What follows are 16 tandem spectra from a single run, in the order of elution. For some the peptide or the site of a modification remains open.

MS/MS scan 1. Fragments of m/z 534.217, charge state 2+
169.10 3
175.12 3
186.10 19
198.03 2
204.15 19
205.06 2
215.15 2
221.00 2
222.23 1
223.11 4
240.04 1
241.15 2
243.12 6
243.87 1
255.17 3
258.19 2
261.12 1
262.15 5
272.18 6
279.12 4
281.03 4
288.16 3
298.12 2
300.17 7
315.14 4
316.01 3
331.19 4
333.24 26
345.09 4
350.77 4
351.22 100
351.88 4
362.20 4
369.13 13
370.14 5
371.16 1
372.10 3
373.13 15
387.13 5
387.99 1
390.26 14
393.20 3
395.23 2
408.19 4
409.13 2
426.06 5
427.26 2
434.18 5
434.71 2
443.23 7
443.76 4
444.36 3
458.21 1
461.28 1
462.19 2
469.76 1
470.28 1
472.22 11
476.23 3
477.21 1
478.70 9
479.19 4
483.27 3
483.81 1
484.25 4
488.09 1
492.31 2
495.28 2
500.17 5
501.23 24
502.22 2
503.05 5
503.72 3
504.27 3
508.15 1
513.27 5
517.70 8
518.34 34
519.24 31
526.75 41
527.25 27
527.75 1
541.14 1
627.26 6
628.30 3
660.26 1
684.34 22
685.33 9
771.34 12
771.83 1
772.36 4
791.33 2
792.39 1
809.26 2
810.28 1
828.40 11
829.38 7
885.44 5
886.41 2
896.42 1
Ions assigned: none made
What it could be: no confident match

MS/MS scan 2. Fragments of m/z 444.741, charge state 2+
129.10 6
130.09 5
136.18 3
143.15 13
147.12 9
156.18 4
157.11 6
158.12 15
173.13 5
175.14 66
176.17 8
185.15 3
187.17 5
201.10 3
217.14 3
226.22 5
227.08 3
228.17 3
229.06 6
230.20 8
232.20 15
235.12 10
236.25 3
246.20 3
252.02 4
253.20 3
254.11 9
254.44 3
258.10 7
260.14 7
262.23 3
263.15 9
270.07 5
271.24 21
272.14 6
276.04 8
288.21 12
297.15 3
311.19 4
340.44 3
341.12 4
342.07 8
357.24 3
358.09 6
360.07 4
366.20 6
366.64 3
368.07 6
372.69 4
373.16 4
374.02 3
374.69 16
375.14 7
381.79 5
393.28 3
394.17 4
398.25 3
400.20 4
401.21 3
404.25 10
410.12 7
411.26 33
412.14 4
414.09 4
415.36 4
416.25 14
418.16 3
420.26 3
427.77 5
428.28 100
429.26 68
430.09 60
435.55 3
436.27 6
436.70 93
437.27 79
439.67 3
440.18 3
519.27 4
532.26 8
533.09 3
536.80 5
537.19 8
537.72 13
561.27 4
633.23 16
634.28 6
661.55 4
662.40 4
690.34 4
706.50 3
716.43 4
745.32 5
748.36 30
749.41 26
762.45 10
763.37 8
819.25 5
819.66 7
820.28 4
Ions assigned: none made
What it could be: none found

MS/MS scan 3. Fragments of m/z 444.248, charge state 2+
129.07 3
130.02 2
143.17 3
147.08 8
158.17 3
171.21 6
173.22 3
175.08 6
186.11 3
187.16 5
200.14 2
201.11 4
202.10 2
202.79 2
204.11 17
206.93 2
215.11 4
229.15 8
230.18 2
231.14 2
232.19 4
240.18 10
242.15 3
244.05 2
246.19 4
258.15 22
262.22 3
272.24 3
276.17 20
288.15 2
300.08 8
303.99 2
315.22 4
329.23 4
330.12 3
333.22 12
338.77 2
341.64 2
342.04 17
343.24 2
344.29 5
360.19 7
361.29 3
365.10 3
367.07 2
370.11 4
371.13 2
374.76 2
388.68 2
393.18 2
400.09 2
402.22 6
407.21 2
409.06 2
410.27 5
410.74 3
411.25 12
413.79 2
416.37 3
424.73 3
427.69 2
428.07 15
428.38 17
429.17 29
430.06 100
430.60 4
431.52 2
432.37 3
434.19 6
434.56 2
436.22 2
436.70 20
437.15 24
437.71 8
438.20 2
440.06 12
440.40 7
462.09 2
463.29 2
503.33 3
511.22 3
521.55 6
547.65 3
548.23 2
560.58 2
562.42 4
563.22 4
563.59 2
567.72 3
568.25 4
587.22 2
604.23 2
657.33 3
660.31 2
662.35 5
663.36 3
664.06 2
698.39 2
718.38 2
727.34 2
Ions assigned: none made
What it could be: no confident match

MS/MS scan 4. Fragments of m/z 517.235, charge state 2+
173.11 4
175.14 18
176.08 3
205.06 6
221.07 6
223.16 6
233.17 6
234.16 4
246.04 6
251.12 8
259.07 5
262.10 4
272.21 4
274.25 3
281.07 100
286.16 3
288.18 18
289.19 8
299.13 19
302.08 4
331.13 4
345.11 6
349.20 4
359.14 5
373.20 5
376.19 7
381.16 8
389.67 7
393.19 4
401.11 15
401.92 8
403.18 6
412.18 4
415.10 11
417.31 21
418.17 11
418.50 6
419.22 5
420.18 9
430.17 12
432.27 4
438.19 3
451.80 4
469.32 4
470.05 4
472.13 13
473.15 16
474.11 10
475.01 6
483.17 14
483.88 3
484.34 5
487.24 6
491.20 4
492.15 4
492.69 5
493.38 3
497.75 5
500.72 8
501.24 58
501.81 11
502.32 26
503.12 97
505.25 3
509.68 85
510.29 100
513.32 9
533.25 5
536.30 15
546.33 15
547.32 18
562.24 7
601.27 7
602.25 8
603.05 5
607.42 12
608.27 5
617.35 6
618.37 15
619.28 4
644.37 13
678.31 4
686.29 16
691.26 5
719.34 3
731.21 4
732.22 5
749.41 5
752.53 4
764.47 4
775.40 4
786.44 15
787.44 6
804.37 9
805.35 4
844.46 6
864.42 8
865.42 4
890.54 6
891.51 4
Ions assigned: none made
What it could be: no peptide assigned

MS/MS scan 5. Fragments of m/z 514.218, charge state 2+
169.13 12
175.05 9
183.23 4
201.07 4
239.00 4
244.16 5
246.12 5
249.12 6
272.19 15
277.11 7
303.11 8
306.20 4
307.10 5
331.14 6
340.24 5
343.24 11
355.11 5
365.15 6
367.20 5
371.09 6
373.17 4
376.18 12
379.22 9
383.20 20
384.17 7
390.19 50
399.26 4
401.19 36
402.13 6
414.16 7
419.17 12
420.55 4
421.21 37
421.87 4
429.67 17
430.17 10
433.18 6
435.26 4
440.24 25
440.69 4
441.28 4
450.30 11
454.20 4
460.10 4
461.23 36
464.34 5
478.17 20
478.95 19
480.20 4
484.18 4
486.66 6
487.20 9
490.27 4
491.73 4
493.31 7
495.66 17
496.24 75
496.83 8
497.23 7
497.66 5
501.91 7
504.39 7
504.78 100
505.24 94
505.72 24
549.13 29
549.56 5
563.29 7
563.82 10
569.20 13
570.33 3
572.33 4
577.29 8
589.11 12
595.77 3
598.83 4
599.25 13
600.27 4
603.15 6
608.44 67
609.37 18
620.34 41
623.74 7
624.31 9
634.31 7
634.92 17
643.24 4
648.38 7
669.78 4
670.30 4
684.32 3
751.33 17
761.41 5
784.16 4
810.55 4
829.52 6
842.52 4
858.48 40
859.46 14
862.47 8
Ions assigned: 249.12 [a2], 277.11 [b2], 307.10 [y2], 376.18 [y6^2+], 390.19 [b3-18], 421.21 [y3], 461.23 [b4-18], 504.78 [p-18^2+], 549.13 [y4], 589.11 [b5-18], 620.34 [y5], 751.33 [y6]
What it could be:
- EFMAQNC[+57.0215]K (70%)

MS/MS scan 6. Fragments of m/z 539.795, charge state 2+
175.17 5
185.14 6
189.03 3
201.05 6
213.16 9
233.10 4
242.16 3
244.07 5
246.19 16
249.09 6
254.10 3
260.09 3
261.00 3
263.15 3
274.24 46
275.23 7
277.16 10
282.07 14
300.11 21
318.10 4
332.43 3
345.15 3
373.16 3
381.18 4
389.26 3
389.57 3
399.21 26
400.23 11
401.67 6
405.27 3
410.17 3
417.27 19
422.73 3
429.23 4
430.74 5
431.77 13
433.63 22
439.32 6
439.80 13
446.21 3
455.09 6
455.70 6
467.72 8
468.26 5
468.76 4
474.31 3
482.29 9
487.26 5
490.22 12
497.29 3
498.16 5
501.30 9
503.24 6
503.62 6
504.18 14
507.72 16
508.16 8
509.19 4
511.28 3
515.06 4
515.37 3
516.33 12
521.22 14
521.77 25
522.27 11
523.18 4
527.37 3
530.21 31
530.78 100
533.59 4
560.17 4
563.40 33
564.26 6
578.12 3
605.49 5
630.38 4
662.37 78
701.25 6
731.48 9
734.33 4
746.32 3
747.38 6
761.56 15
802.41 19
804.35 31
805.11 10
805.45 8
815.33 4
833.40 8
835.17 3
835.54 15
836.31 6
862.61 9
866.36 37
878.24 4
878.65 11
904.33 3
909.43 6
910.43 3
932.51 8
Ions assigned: 300.11 [b3-18], 318.10 [b3], 399.21 [b4-18], 417.27 [b4], 431.77 [y7^2+], 482.29 [y8^2+], 516.33 [b5], 530.78 [p-18^2+], 563.40 [y4], 564.26 [y4 iso1], 662.37 [y5], 761.56 [y6], 835.54 [b7], 862.61 [y7], 932.51 [b8]
What it could be:
- DTTVVYRPK (99%)

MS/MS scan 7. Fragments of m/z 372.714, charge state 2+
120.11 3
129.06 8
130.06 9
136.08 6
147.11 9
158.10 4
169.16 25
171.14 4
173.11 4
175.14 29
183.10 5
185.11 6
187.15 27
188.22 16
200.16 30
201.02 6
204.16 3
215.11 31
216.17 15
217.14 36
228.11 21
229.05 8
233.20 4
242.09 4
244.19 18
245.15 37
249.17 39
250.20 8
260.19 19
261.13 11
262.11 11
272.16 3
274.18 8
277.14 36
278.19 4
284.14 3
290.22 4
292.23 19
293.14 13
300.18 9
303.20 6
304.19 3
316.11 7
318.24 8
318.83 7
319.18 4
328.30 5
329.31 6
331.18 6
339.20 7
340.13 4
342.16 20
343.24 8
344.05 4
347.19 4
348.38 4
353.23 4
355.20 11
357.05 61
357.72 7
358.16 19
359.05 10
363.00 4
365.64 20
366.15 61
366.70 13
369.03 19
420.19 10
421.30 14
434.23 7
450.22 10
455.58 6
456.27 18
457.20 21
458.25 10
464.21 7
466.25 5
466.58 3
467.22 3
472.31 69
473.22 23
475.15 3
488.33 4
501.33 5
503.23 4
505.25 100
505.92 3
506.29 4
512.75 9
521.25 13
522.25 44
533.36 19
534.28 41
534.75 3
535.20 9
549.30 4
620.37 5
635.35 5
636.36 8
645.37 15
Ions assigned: none made
What it could be: unidentified

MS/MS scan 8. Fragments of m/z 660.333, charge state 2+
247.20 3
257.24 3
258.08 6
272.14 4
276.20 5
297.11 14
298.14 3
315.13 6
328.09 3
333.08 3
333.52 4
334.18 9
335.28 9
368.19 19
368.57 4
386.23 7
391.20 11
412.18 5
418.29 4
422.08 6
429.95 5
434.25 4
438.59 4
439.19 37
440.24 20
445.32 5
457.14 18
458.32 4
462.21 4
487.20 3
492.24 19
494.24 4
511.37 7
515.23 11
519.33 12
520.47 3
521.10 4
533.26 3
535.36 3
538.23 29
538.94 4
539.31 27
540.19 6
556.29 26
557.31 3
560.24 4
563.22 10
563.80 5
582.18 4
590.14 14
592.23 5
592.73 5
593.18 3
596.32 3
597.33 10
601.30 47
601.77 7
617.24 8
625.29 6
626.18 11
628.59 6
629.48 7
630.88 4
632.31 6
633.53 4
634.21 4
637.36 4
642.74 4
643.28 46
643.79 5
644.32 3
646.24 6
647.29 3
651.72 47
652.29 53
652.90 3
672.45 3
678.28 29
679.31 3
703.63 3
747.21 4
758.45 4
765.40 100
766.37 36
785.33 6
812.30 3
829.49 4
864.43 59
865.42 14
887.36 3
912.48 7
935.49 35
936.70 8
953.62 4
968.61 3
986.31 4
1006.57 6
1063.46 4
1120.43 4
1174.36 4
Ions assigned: none made
What it could be: unknown

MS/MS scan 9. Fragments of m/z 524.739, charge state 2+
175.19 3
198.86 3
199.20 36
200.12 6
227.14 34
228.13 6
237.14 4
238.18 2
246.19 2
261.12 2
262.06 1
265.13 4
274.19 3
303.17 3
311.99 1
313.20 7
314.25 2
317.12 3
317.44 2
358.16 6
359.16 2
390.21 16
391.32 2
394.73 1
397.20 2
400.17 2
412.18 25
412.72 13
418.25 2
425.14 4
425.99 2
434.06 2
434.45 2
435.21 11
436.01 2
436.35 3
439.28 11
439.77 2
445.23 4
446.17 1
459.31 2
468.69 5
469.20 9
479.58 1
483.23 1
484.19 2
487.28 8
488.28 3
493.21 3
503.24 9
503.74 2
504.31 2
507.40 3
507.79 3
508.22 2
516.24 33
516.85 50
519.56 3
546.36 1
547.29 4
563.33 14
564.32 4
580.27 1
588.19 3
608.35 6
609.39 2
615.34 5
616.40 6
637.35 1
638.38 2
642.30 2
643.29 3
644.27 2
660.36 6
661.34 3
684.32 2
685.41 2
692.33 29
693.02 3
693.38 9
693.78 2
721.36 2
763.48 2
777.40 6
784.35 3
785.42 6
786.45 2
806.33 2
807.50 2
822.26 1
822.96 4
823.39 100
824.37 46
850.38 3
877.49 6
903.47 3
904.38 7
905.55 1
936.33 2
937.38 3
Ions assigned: none made
What it could be: no peptide assigned

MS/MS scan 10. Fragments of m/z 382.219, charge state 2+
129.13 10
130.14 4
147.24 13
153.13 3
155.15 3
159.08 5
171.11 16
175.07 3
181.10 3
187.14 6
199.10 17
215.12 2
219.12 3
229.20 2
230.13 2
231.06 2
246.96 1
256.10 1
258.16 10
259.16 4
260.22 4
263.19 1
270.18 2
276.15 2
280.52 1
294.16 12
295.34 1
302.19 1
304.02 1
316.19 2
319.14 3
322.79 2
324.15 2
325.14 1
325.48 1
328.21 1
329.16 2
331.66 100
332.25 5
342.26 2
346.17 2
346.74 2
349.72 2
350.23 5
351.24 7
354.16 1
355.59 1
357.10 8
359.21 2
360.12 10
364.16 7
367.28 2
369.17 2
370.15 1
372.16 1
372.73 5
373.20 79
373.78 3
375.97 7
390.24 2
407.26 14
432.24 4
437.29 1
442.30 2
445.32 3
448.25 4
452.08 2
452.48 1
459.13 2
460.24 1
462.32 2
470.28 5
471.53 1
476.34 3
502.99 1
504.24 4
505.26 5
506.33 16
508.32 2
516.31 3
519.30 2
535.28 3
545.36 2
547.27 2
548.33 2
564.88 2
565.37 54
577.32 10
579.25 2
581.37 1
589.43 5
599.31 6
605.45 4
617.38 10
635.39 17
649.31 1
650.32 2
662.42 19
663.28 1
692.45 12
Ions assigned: 129.13 [y1-18], 147.24 [y1], 171.11 [a2], 181.10 [b2-18], 199.10 [b2], 294.16 [y2], 331.66 [y6^2+], 357.10 [b4], 373.20 [p-18^2+], 407.26 [y3], 442.30 [a5], 470.28 [b5], 508.32 [y4], 548.33 [y5-17], 565.37 [y5], 599.31 [b6-18], 617.38 [b6], 662.42 [y6], 663.28 [y6 iso1]
What it could be:
- TPGTLFK (90%)

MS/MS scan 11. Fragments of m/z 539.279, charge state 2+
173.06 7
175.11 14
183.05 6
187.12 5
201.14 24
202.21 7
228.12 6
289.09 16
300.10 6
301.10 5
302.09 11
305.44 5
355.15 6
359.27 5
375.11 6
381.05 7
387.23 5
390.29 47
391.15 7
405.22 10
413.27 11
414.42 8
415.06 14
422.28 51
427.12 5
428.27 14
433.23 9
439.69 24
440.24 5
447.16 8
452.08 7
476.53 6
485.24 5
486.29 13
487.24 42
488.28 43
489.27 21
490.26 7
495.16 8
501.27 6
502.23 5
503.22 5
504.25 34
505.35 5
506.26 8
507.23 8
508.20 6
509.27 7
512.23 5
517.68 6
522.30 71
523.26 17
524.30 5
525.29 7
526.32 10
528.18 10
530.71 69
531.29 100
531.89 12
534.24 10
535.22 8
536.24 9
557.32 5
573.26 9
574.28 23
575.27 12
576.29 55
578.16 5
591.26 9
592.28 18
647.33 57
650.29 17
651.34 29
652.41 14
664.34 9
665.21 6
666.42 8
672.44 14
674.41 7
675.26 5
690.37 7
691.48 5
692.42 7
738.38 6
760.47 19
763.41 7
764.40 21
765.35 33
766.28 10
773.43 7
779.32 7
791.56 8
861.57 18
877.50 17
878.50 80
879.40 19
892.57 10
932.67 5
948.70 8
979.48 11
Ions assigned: none made
What it could be: no peptide assigned

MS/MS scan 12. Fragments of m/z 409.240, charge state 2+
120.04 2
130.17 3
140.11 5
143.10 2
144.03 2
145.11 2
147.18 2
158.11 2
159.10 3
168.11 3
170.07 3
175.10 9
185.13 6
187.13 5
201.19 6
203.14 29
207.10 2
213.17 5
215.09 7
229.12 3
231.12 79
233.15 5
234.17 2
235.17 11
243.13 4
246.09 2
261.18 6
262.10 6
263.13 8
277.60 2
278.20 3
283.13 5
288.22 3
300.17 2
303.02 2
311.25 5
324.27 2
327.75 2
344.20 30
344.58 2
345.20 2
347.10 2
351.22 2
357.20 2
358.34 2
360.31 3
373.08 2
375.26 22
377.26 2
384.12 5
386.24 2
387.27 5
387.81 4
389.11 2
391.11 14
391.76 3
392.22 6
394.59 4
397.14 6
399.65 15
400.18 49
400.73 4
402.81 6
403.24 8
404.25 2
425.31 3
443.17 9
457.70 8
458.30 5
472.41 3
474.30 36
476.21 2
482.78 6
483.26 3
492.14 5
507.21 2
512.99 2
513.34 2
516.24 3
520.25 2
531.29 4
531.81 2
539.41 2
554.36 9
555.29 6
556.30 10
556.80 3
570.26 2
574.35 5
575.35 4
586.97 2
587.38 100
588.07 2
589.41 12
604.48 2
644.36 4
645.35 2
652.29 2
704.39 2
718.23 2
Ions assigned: 175.10 [y1], 203.14 [a2], 213.17 [b2-18], 231.12 [b2], 288.22 [y2], 344.20 [b3], 375.26 [y3], 400.18 [p-18^2+], 425.31 [b4-18], 443.17 [b4], 474.30 [y4], 587.38 [y5]
What it could be:
- TEIVSLR (90%)

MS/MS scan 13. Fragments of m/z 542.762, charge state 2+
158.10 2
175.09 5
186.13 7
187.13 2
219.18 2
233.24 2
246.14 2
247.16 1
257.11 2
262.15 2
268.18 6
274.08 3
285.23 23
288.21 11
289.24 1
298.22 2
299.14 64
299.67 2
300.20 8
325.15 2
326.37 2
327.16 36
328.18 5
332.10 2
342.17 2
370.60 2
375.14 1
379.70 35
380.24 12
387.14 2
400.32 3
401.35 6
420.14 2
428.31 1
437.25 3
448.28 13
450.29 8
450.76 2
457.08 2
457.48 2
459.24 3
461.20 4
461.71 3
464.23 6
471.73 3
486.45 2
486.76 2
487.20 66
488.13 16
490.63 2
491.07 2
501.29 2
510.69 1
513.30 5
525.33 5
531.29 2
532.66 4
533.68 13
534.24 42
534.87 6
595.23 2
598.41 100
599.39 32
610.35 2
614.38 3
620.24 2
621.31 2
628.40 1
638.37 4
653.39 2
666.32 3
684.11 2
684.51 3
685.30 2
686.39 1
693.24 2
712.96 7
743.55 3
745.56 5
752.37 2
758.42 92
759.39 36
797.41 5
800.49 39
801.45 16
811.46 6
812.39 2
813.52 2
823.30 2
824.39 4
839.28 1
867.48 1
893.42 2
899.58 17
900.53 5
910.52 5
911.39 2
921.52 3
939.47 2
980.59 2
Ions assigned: 158.10 [y1-17], 175.09 [y1], 288.21 [y2], 299.14 [a2], 299.67 [y5^2+], 327.16 [b2], 379.70 [y6^2+], 459.24 [a3], 487.20 [b3], 488.13 [b3 iso1], 534.24 [p-18^2+], 598.41 [y5], 599.39 [y5 iso1], 758.42 [y6], 759.39 [y6 iso1], 797.41 [b6], 893.42 [b7-17], 910.52 [b7], 911.39 [b7 iso1], 921.52 [y7]
What it could be:
- YYC[+57.0215]PNVLR (95%)

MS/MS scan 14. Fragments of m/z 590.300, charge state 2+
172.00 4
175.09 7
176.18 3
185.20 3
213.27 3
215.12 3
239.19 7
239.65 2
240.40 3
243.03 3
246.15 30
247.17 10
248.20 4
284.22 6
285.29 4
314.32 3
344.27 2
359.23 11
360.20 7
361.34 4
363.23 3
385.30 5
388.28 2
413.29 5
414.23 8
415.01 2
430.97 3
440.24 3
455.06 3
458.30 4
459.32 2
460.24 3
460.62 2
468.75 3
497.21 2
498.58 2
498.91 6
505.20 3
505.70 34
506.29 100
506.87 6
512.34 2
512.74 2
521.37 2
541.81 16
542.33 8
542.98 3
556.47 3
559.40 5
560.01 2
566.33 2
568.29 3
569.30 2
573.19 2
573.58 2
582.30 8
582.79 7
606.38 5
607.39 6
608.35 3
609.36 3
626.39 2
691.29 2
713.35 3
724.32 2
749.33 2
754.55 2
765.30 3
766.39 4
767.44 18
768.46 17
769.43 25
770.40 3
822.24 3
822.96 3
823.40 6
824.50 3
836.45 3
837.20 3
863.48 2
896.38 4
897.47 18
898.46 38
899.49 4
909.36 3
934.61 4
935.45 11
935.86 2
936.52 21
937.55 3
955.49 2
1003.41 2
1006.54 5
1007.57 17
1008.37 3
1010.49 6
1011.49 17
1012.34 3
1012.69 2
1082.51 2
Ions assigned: none made
What it could be: not identified

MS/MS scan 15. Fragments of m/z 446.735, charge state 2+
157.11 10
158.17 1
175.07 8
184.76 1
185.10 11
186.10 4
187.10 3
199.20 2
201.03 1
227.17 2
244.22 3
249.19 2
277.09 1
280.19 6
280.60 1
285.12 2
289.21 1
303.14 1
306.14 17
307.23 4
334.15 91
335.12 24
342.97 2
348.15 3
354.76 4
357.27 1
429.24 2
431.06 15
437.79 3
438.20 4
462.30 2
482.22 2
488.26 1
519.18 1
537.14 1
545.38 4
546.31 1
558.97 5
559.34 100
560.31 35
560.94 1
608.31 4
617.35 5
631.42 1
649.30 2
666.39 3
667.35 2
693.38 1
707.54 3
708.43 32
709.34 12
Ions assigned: none made
What it could be: no peptide assigned

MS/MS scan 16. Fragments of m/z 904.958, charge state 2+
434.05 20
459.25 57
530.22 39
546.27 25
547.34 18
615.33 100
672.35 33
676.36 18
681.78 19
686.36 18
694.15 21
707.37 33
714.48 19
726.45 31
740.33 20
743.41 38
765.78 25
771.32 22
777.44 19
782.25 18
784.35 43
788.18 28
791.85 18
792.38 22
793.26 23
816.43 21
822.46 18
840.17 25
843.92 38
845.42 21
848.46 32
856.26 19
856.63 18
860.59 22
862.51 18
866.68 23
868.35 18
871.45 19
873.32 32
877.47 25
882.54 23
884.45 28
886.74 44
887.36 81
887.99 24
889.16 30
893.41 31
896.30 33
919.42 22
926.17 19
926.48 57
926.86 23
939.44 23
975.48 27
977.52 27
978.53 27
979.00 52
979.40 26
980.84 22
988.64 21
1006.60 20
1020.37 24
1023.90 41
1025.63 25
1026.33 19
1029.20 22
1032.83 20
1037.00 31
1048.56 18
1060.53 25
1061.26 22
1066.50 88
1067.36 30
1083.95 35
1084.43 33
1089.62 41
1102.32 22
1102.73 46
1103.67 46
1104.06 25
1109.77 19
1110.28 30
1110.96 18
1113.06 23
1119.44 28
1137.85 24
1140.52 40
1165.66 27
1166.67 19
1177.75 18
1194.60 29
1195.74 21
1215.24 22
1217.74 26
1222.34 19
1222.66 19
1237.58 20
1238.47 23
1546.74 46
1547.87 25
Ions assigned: none made
What it could be: unidentified

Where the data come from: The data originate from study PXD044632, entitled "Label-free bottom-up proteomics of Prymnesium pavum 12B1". The origin of the sample is Prymnesium parvum. Digestion was done with trypsin. Run on Orbitrap Fusion, fragmented with CID. Expect fragment mass errors of up to 0.5 m/z.